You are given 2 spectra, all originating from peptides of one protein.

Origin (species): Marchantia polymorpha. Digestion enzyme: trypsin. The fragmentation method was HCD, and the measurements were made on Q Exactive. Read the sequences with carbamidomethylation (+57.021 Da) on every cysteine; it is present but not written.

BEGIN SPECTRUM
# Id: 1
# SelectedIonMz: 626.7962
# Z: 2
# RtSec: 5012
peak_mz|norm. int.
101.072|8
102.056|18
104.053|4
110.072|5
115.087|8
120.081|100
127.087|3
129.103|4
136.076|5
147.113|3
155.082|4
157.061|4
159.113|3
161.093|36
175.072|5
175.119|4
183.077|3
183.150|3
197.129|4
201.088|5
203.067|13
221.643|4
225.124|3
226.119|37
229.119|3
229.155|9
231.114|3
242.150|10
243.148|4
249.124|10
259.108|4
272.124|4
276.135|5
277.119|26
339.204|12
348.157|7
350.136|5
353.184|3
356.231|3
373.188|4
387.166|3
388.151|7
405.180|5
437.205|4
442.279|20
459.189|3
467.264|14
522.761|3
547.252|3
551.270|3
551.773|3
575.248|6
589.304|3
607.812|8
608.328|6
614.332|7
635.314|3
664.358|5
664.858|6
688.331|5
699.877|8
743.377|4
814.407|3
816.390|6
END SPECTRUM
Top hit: SDFPQLQFEAA
ID confidence: 0.99
Other contenders: none in contention
Fragment annotation: 161.093 [y2 +AA], 437.205 [y4 +FE], 203.067 [b2 +SD], 350.136 [b3 +F], 575.248 [b5 +PQ], 688.331 [b6 +L], 816.390 [b7 +Q], 272.124 [y3-18], 547.252 [y5-18], 175.072 [a2], 339.204 [internal-PQL], 348.157 [internal-FEA], 373.188 [internal-FPQ], 387.166 [internal-QFE-18], 405.180 [internal-QFE], 467.264 [internal-PQLQ], 614.332 [internal-PQLQF], 743.377 [internal-PQLQFE], 101.072 [imm(Q)], 102.056 [imm(E)], 120.081 [imm(F)]

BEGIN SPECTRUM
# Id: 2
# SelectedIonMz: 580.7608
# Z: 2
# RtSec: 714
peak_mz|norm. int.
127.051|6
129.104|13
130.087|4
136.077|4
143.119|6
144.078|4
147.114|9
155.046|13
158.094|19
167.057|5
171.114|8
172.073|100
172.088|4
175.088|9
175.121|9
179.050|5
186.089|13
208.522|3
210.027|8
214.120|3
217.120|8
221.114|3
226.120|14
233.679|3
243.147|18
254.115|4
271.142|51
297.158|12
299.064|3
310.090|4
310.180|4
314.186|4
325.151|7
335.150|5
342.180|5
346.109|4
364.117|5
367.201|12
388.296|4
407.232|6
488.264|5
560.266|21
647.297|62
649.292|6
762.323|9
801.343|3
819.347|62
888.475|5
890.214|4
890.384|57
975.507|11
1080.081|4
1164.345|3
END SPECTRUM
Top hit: GNVAGDSPQCR
ID confidence: 0.99
Other contenders: none in contention
Fragment annotation: 175.121 [y1 +R], 335.150 [y2 +C], 560.266 [y4 +PQ], 647.297 [y5 +S], 762.323 [y6 +D], 819.347 [y7 +G], 890.384 [y8 +A], 172.073 [b2 +GN], 271.142 [b3 +V], 342.180 [b4 +A], 158.094 [y1-17], 801.343 [y7-18], 155.046 [b2-17], 254.115 [b3-17], 325.151 [b4-17], 144.078 [a2], 243.147 [a3], 314.186 [a4], 143.119 [internal-VA-28], 171.114 [internal-VA], 214.120 [internal-NV], 226.120 [internal-PQ]

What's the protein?
Importin subunit alpha (AXG93_154s1720, A0A176VIB3).

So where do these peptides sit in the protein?
SDFPQLQFEAA (127-137), GNVAGDSPQCR (183-193).

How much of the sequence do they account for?
The covered part amounts to 22 of 531 residues (4%).